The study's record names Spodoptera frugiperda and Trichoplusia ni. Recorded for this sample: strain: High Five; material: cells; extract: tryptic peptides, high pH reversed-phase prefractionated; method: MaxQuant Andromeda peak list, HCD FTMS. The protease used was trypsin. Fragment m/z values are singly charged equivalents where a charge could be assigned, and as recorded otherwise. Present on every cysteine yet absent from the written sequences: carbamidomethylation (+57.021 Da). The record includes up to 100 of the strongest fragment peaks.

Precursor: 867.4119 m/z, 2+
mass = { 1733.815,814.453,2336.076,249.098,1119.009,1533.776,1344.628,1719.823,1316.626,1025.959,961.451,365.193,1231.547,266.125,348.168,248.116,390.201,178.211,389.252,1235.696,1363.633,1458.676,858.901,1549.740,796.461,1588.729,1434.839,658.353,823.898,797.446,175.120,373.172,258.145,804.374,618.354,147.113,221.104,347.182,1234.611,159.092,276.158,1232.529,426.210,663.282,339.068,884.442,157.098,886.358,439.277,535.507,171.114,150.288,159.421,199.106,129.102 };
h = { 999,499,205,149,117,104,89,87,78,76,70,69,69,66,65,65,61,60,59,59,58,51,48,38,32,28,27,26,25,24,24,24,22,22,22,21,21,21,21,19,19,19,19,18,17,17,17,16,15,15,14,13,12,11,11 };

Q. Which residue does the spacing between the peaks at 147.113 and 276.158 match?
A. The interval measures 129.045 and matches glutamate (E), residue mass 129.043.

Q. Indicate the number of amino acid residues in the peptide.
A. 14 residues long.

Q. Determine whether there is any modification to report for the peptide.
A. No modification to report.

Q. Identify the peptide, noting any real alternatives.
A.
1. SPWEEVRSEMINEK, probability 0.99

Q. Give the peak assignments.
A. {"y1-H2O": 129.10, "y1": 147.11, "a2": 157.10, "immonium W": 159.09, "y2-H2O": 258.15, "y2": 276.16, "y3-NH3": 373.17, "y3": 390.20, "y13^2": 823.90, "prec-NH3^2": 858.90, "b7": 884.44, "b10": 1231.55, "y10": 1234.61, "b11": 1344.63, "b12": 1458.68, "y12": 1549.74, "prec": 1733.82}

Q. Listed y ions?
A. y1, y2, y3, y10, y12 and y13.

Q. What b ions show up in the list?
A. b7, b10, b11 and b12.